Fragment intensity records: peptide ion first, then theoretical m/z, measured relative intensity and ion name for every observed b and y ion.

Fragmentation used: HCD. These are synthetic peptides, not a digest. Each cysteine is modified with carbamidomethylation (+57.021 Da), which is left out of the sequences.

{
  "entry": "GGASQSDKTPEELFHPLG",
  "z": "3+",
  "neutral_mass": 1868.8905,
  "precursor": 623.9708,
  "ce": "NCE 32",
  "mz_array": [115.050, 186.087, 189.123, 273.119, 286.176, 401.178, 416.693, 423.235, 465.220, 488.210, 519.766, 570.303, 594.262, 603.237, 634.338, 650.804, 683.388, 691.851, 731.332, 735.367, 799.396, 812.430, 832.380, 842.912, 878.431, 941.473, 1038.526, 1058.475, 1139.573, 1187.517, 1267.668, 1447.670],
  "intensity_array": [120, 370, 60, 230, 1000, 70, 20, 240, 20, 20, 390, 230, 50, 40, 70, 10, 170, 40, 70, 260, 70, 230, 280, 140, 20, 130, 540, 20, 110, 30, 20, 20],
  "assignment": ["b2", "b3", "y2", "b4", "y3", "b5", "b9^2", "y4", "b10^2", "b6", "y9^2", "y5", "b12^2", "b7", "y11^2", "b13^2", "y6", "y12^2", "b8", "y13^2", "y14^2", "y7", "b9", "y15^2", "y16^2", "y8", "y9", "b11", "y10", "b12", "y11", "b14"]
}

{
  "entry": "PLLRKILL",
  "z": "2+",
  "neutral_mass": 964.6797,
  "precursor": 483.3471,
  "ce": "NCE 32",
  "mz_array": [132.102, 211.144, 245.186, 304.716, 324.228, 361.258, 417.800, 434.821, 480.329, 608.424, 642.466, 721.508, 755.550, 834.592, 868.634],
  "intensity_array": [250, 290, 330, 100, 20, 520, 1000, 70, 70, 380, 150, 580, 810, 180, 530],
  "assignment": ["y1", "b2", "y2", "b5^2", "b3", "b6^2", "b7^2", "y7^2", "b4", "b5", "y5", "b6", "y6", "b7", "y7"]
}

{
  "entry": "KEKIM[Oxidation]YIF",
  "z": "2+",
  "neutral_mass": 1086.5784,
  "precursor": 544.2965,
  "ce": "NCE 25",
  "mz_array": [166.086, 258.145, 279.170, 386.240, 405.215, 442.234, 461.757, 499.324, 589.269, 646.359, 809.423, 830.448, 922.507, 959.491],
  "intensity_array": [210, 20, 110, 20, 220, 10, 1000, 40, 20, 100, 190, 40, 150, 70],
  "assignment": ["y1", "b2", "y2", "b3", "b6^2", "y3", "b7^2", "b4", "y4", "b5", "b6", "y6", "b7", "y7"]
}

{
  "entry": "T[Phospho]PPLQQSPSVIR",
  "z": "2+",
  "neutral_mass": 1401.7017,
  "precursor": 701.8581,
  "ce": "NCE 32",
  "mz_array": [175.119, 288.203, 457.756, 562.825, 571.356, 611.351, 658.388, 786.447, 914.505, 1027.589, 1124.642],
  "intensity_array": [80, 20, 10, 150, 120, 1000, 230, 290, 320, 550, 640],
  "assignment": ["y1", "y2", "y8^2", "y10^2", "y5", "y11^2", "y6", "y7", "y8", "y9", "y10"]
}

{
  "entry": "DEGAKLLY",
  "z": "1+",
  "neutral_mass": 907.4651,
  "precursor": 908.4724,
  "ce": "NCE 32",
  "mz_array": [245.077, 302.098, 373.135, 501.230, 536.344, 607.381, 614.314, 727.398],
  "intensity_array": [140, 590, 470, 200, 150, 30, 1000, 410],
  "assignment": ["b2", "b3", "b4", "b5", "y4", "y5", "b6", "b7"]
}

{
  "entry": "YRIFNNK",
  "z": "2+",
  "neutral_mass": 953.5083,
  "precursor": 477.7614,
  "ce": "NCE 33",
  "mz_array": [147.113, 261.156, 320.172, 347.687, 375.199, 433.256, 522.267, 580.324, 635.351, 694.367, 808.410],
  "intensity_array": [640, 270, 560, 30, 120, 260, 70, 560, 90, 1000, 500],
  "assignment": ["y1", "y2", "b2", "b5^2", "y3", "b3", "y4", "b4", "y5", "b5", "b6"]
}

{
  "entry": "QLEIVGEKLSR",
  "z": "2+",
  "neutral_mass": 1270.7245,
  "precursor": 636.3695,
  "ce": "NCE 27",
  "mz_array": [175.119, 242.150, 262.151, 371.193, 375.235, 394.735, 451.277, 484.277, 503.330, 515.798, 572.340, 583.345, 632.373, 689.394, 788.462, 901.547, 1030.589],
  "intensity_array": [90, 350, 60, 330, 70, 60, 120, 150, 150, 200, 160, 60, 100, 1000, 750, 400, 620],
  "assignment": ["y1", "b2", "y2", "b3", "y3", "y7^2", "y8^2", "b4", "y4", "y9^2", "y10^2", "b5", "y5", "y6", "y7", "y8", "y9"]
}

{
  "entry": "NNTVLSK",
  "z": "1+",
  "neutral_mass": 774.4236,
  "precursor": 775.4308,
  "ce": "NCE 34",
  "mz_array": [147.113, 229.093, 234.145, 330.141, 347.229, 429.209, 446.297, 542.293, 547.345],
  "intensity_array": [162, 1000, 351, 771, 648, 324, 311, 108, 216],
  "assignment": ["y1", "b2", "y2", "b3", "y3", "b4", "y4", "b5", "y5"]
}

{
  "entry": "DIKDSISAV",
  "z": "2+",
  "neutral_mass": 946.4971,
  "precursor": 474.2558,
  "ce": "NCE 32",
  "mz_array": [118.086, 189.123, 229.118, 276.155, 357.213, 380.198, 389.239, 415.716, 472.240, 559.272, 672.356, 719.393, 759.388, 830.425],
  "intensity_array": [1000, 490, 140, 70, 70, 20, 30, 30, 210, 290, 110, 180, 100, 80],
  "assignment": ["y1", "y2", "b2", "y3", "b3", "b7^2", "y4", "b8^2", "b4", "b5", "b6", "y7", "b7", "b8"]
}

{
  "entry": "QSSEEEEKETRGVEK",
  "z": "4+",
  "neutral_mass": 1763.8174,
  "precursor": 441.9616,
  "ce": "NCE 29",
  "mz_array": [147.113, 216.098, 276.155, 316.182, 345.201, 359.196, 402.210, 409.722, 445.225, 473.769, 488.239, 517.250, 538.291, 540.245, 546.260, 602.812, 667.333, 689.394, 731.855, 775.371, 818.437, 946.532],
  "intensity_array": [320, 20, 60, 20, 720, 180, 20, 240, 340, 360, 240, 1000, 310, 360, 260, 300, 650, 70, 210, 100, 90, 20],
  "assignment": ["y1", "b2", "y2", "y8^3", "y6^2", "y9^3", "y10^3", "y7^2", "y11^3", "y8^2", "y12^3", "y13^3", "y9^2", "b14^3", "y14^3", "y10^2", "y11^2", "y6", "y12^2", "y13^2", "y7", "y8"]
}

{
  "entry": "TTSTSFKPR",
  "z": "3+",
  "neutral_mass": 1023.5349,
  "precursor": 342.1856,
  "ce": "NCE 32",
  "mz_array": [136.589, 175.119, 203.103, 272.172, 274.171, 317.687, 368.211, 400.267, 411.727, 462.251, 547.335, 634.367, 735.415, 822.447],
  "intensity_array": [10, 300, 70, 860, 80, 230, 140, 440, 110, 30, 550, 1000, 280, 90],
  "assignment": ["y2^2", "y1", "b2", "y2", "y4^2", "y5^2", "y6^2", "y3", "y7^2", "y8^2", "y4", "y5", "y6", "y7"]
}

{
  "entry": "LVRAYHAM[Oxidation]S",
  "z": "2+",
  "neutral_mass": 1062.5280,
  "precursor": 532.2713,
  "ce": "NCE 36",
  "mz_array": [213.160, 253.085, 324.122, 369.261, 370.714, 406.232, 440.298, 461.181, 479.750, 603.361, 740.420, 811.457, 851.383],
  "intensity_array": [20, 130, 40, 70, 1000, 500, 40, 40, 90, 330, 410, 140, 10],
  "assignment": ["b2", "y2", "y3", "b3", "b6^2", "b7^2", "b4", "y4", "b8^2", "b5", "b6", "b7", "y7"]
}

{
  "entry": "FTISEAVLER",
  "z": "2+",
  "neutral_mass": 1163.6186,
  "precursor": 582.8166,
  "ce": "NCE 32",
  "mz_array": [175.119, 249.123, 304.162, 417.246, 449.239, 516.314, 587.351, 716.394, 803.426, 916.510, 1017.557],
  "intensity_array": [100, 290, 40, 100, 10, 120, 290, 250, 1000, 570, 120],
  "assignment": ["y1", "b2", "y2", "y3", "b4", "y4", "y5", "y6", "y7", "y8", "y9"]
}

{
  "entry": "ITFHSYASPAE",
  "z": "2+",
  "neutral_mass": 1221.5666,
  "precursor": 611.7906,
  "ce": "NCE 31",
  "mz_array": [148.060, 215.139, 219.098, 316.150, 403.182, 454.219, 499.266, 502.745, 538.264, 586.298, 749.362, 820.399, 907.431, 1004.484, 1008.442, 1075.521, 1109.490],
  "intensity_array": [430, 40, 100, 1000, 140, 30, 120, 130, 20, 140, 100, 200, 430, 30, 10, 100, 20],
  "assignment": ["y1", "b2", "y2", "y3", "y4", "b8^2", "b4", "b9^2", "b10^2", "b5", "b6", "b7", "b8", "b9", "y9", "b10", "y10"]
}